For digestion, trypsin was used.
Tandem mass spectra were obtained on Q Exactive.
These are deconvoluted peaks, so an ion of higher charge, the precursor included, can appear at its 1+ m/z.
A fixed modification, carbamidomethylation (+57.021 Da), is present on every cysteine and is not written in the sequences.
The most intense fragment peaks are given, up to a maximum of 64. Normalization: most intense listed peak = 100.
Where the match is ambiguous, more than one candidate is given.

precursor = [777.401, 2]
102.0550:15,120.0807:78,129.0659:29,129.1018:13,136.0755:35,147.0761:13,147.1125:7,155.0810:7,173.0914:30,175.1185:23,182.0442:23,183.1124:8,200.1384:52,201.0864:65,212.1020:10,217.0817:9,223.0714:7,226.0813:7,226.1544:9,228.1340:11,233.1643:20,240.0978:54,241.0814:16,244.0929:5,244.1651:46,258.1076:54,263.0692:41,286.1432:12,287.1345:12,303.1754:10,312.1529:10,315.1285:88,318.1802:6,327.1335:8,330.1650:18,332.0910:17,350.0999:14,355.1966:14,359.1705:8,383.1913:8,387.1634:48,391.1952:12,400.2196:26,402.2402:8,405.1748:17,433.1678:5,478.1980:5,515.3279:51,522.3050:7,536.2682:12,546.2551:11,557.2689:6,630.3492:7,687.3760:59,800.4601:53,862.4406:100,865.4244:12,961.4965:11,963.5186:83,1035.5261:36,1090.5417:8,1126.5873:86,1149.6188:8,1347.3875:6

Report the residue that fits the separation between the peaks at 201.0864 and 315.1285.
The interval measures 114.0421 and matches asparagine (N), residue mass 114.0429.

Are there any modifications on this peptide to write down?
No, nothing to report.

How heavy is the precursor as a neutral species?
1552.787 Da, from (m/z − 1.00728) × 2.

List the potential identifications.
1. AENIYYIGDLVQR, probability 99%

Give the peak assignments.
{"y1": 175.1185, "y2": 303.1754, "y3": 402.2402, "y4": 515.3279, "y5": 630.3492, "y6": 687.3760, "y7": 800.4601, "y8": 963.5186, "y9": 1126.5873, "b2": 201.0864, "b3": 315.1285, "a2": 173.0914, "a3": 287.1345, "NIY internal": 391.1952, "E immonium": 102.0550, "Y immonium": 136.0755}

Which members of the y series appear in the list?
y1, y2, y3, y4, y5, y6, y7, y8 and y9.

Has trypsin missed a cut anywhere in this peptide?
None present.

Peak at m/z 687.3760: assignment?
It is y6 at m/z 687.3760: the last 6 residues (GDLVQR), charge 1+.

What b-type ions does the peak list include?
b2 and b3.